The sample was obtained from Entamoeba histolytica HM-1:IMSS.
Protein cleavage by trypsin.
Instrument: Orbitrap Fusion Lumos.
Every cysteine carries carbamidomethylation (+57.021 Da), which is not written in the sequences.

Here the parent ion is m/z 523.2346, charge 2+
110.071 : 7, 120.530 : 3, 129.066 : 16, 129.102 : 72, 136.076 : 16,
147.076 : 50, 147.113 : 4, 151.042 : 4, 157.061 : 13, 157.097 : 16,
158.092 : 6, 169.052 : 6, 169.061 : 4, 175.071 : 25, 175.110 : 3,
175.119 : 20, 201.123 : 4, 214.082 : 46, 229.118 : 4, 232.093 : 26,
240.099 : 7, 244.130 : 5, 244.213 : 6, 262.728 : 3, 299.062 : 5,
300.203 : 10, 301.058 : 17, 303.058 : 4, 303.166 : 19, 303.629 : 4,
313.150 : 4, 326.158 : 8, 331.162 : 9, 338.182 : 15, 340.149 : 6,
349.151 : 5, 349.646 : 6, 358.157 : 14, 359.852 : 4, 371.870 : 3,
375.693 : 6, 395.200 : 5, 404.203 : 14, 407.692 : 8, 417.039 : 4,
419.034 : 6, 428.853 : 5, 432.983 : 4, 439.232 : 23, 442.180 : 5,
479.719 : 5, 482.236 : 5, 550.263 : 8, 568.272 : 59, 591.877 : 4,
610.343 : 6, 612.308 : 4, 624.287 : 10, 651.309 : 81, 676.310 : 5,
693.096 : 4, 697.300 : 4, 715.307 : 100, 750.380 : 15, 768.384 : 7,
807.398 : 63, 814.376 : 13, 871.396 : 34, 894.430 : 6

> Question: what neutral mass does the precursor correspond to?
The value is 1044.455 Da, the product of (m/z − 1.00728) and 2.

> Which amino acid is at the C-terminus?
R (arginine).

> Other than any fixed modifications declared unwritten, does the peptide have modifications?
Yes, the peptide carries oxidation on M5.

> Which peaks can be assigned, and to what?
175.119 → y1 +R
338.182 → y2 +Y
439.232 → y3 +T
568.272 → y4 +E
715.307 → y5 +M(+15.99)
358.157 → y5^2
814.376 → y6 +V
407.692 → y6^2
871.396 → y7 +G
479.719 → y8^2 +S
175.071 → b2 +SS
232.093 → b3 +G
331.162 → b4 +V
158.092 → y1-NH3
550.263 → y4-H2O
651.309 → y5-CH4SO
697.300 → y5-H2O
326.158 → y5-CH4SO^2
349.151 → y5-H2O^2
349.646 → y5-NH3^2
750.380 → y6-CH4SO
375.693 → y6-CH4SO^2
807.398 → y7-CH4SO
894.430 → y8-CH4SO
157.061 → b2-H2O
214.082 → b3-H2O
313.150 → b4-H2O
147.076 → a2
303.166 → a4
129.102 → internal GV-CO
157.097 → internal GV
244.130 → internal SGV
136.076 → immonium Y

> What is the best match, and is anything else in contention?
SSGVM(+15.99)ETYR (99%)

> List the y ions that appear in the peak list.
y1, y2, y3, y4, y5, y6, y7 and y8.

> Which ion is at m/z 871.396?
m/z 871.396 is identified as y7, representing the last 7 residues (GVMETYR), charge 1+.

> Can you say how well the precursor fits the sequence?
The error is 0.0 ppm relative to the theoretical m/z of 523.2346.